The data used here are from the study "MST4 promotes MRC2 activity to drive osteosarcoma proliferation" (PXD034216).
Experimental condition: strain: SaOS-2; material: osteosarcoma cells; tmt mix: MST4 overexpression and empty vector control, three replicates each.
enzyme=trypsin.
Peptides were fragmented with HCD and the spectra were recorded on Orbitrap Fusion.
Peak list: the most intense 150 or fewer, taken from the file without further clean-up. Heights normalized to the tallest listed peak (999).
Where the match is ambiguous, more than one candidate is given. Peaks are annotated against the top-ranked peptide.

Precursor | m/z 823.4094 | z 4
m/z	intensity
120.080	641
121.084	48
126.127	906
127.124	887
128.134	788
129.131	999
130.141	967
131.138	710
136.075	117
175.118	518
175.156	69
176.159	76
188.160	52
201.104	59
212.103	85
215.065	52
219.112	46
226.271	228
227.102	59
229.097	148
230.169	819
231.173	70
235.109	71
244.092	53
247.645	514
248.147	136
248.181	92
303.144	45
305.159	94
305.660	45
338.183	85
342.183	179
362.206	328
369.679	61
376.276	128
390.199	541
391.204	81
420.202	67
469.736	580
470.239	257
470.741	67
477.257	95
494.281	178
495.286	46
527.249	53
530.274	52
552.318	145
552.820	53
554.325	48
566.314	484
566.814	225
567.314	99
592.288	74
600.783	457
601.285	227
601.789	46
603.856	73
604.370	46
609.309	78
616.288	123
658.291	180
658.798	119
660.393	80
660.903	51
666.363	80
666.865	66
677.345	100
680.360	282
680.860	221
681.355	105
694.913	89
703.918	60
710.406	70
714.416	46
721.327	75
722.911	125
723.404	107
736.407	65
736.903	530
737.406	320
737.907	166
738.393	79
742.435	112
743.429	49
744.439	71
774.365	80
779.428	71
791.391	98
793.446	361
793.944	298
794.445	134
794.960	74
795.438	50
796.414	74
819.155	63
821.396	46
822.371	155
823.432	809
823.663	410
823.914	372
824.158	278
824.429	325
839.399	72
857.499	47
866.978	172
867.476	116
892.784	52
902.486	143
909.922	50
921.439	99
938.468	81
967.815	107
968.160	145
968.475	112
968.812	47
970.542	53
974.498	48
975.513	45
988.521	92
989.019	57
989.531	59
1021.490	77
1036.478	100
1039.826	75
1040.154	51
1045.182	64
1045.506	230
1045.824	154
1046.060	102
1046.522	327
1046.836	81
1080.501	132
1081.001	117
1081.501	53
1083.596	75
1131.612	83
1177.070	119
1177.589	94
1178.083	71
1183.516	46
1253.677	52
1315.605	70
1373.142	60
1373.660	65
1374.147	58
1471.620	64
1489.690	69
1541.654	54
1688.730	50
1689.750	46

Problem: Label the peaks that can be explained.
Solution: [(120.080, "immonium F"), (121.084, "immonium F 13C"), (126.127, "reporter"), (127.124, "reporter"), (128.134, "reporter"), (129.131, "reporter"), (130.141, "reporter"), (131.138, "reporter"), (136.075, "immonium Y"), (175.118, "y1"), (219.112, "internal-FA"), (227.102, "internal-PE"), (230.169, "tag ion"), (231.173, "tag ion 13C"), (244.092, "internal-AGD"), (247.645, "y3(2+)"), (248.147, "y3(2+) 13C"), (305.159, "y4(2+)"), (305.660, "y4(2+) 13C"), (342.183, "internal-PML"), (362.206, "a1"), (369.679, "y5(2+)"), (390.199, "b1"), (391.204, "b1 13C"), (420.202, "y6(2+)"), (469.736, "y7(2+)"), (470.239, "y7(2+) 13C"), (470.741, "y7(2+) 13C2"), (477.257, "y3-NH3"), (494.281, "y3"), (495.286, "y3 13C"), (527.249, "y8(2+)"), (566.314, "b6(2+)"), (566.814, "b6(2+) 13C"), (567.314, "b6(2+) 13C2"), (592.288, "y4-NH3"), (600.783, "y9(2+)"), (601.285, "y9(2+) 13C"), (601.789, "y9(2+) 13C2"), (609.309, "y4"), (616.288, "b3"), (658.291, "y10(2+)"), (658.798, "y10(2+) 13C"), (680.360, "b8(2+)"), (680.860, "b8(2+) 13C"), (721.327, "y5-NH3"), (736.903, "b9(2+)"), (737.406, "b9(2+) 13C"), (737.907, "b9(2+) 13C2"), (774.365, "b5"), (793.446, "b10(2+)"), (793.944, "b10(2+) 13C"), (794.445, "b10(2+) 13C2"), (819.155, "precursor-NH3(4+)"), (821.396, "y6-H2O"), (839.399, "y6"), (866.978, "b11(2+)"), (867.476, "b11(2+) 13C"), (902.486, "b12(2+)"), (909.922, "y15(2+)"), (921.439, "y7-NH3"), (938.468, "y7"), (967.815, "y23(3+)"), (988.521, "b14(2+)"), (989.019, "b14(2+) 13C"), (1036.478, "y8-NH3"), (1080.501, "y18(2+)"), (1081.001, "y18(2+) 13C"), (1081.501, "y18(2+) 13C2"), (1131.612, "b6"), (1177.070, "b17(2+)"), (1315.605, "y10"), (1541.654, "y13-NH3"), (1688.730, "y14-NH3")]

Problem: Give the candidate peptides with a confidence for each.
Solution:
1) [TMT6plex]-C[Carbamidomethyl]PEGTK[TMT6plex]PMLIFAGDDFDVTEDYRR (prob. 99%)